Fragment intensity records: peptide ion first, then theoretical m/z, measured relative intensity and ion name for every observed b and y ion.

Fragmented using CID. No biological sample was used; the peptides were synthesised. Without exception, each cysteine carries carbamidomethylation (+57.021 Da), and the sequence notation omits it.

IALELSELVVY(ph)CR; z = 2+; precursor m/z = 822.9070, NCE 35
  298.213[6] b3
  335.150[9] y2
  427.255[10] b4
  445.204[3] y6(2+)
  509.725[6] y7(2+)
  540.339[7] b5
  553.241[9] y8(2+)
  578.179[86] y3
  609.783[11] y9(2+)
  627.371[6] b6
  674.304[11] y10(2+)
  677.248[100] y4
  730.846[15] y11(2+)
  756.414[33] b7
  766.365[47] y12(2+)
  776.316[89] y5
  869.498[22] b8
  889.400[22] y6
  968.566[68] b9
  1018.443[13] y7
  1067.635[32] b10
  1105.475[35] y8
  1218.559[18] y9
  1310.664[17] b11
  1347.601[4] y10
  1460.686[1] y11
  1470.695[13] b12

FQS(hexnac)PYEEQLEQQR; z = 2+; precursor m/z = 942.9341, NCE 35
  276.134[8] b2
  303.178[4] y2
  431.236[37] y3
  465.736[1] y7(2+)
  530.257[6] y8(2+)
  560.279[31] y4
  566.246[15] b3
  611.789[5] y9(2+)
  660.315[23] y10(2+)
  673.363[24] y5
  801.421[29] y6
  805.371[34] y11(2+)
  826.362[6] b5
  869.400[3] y12(2+)
  930.464[17] y7
  1059.506[13] y8
  1084.447[2] b7
  1212.505[4] b8
  1319.623[100] y10
  1454.632[2] b10
  1609.734[7] y11
  1710.749[3] b12

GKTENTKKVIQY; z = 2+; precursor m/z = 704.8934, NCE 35
  310.140[7] y2
  423.224[4] y3
  493.785[2] b9(2+)
  522.292[1] y4
  530.257[2] b5
  550.327[8] b10(2+)
  561.811[2] y9(2+)
  612.335[4] y10(2+)
  614.356[100] b11(2+)
  631.305[9] b6
  650.387[10] y5
  676.383[5] y11(2+)
  759.400[6] b7
  778.482[6] y6
  879.530[6] y7
  887.495[5] b8
  986.563[11] b9
  1099.647[27] b10